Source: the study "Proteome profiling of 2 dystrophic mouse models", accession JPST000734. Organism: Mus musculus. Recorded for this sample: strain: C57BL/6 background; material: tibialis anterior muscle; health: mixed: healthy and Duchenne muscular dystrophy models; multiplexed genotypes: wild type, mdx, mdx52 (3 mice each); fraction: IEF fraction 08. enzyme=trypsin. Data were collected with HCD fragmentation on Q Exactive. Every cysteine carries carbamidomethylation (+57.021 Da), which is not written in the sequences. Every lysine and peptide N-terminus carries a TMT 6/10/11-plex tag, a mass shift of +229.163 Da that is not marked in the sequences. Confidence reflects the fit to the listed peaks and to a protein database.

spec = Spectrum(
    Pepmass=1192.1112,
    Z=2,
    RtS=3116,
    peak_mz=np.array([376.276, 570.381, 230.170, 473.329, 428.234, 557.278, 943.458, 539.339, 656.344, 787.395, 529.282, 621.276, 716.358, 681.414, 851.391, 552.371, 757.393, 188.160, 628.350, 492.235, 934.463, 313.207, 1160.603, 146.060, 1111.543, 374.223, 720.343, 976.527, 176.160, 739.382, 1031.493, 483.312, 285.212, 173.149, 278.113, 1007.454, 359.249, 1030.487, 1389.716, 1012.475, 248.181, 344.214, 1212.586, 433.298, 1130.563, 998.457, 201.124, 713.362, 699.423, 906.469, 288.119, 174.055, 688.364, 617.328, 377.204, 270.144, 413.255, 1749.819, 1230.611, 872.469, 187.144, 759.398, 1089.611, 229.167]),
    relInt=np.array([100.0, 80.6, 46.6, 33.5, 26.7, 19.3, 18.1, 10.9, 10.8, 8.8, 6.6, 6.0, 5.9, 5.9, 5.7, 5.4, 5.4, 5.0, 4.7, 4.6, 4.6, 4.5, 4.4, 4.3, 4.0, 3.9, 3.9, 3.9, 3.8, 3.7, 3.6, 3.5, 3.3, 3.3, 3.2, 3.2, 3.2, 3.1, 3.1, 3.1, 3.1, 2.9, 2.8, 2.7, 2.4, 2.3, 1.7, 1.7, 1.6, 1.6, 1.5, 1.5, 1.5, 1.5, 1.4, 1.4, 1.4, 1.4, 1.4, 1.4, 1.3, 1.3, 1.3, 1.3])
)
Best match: M[+15.9949]DEVTADSVTLSW[+3.9949]EPPK
Confidence: 0.90
Modified residues: oxidation on M1 and oxidation to kynurenine on W13
Calculated monoisotopic mass: 2382.2030 Da
Precursor mass error: +2.0 ppm
Explained intensity: 76%
Bond coverage: 11 of 16
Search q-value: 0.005
Taxon: Mus musculus
Peaks accounted for:
ion	m/z
int VT	201.124
tag ion	230.170
int SW[+3.9949]	278.113
int TAD	288.119
y1-NH3	359.249
y1	376.276
b1	377.204
b2-CH4SO	428.234
y2	473.329
b2	492.235
y3-H2O	552.371
b3-CH4SO	557.278
y3	570.381
b3	621.276
b4-CH4SO	656.344
y4-H2O	681.414
y4	699.423
b4	720.343
b5-CH4SO	757.393
y5-NH3	872.469
b7-CH4SO	943.458
y6	976.527
b7	1007.454
b8-CH4SO	1030.487
b8-CH4SO iso1	1031.493
y7	1089.611
b10-CH4SO	1230.611